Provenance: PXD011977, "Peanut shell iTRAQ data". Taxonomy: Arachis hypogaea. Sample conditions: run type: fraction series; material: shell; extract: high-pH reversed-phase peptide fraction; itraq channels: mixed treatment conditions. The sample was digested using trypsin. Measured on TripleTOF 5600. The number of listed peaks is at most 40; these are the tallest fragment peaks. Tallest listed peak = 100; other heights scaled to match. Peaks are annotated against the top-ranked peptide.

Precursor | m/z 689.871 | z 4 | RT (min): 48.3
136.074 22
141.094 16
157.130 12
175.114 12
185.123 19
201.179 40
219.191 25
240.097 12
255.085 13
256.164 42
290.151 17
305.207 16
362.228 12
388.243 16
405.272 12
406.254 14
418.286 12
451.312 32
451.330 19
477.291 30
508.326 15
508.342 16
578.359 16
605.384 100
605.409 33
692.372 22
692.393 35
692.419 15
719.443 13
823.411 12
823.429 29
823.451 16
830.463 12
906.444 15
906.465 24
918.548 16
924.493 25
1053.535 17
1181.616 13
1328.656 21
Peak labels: y1+ +K(itraq8) at 451.312 | y2+ +G at 508.342 | y3+ +P at 605.384 | y4+ +N at 719.443 | y6+ +AQ at 918.548 | b1+ +(itraq8)-T at 406.254 | b2+ +A at 477.291 | b3+ +T at 578.359 | b4+ +N at 692.393 | b5+ +M at 823.429 | b6+ +T at 924.493 | b7+ +E at 1053.535 | b9+ +QF at 1328.656 | y5-NH3+ at 830.463 | b6-H2O+ at 906.465 | FAA internal at 290.151
Peptide: (itraq8)-TATNMTEQFAALAAIAQNPGK(itraq8) (99%)
Modifications: an iTRAQ 8-plex tag on the N-terminus and an iTRAQ 8-plex tag on K21
Explained intensity: 48%
Cleavages seen: 13 of 20
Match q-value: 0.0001
Source protein: Puromycin-sensitive aminopeptidase (Ahy_B03g064170, A0A444ZZ57)
Position in protein: 920-940
Measured neutral mass: 2755.455 Da
Residues the ladder does not order: Q8-F9, A10-I15, A16-Q17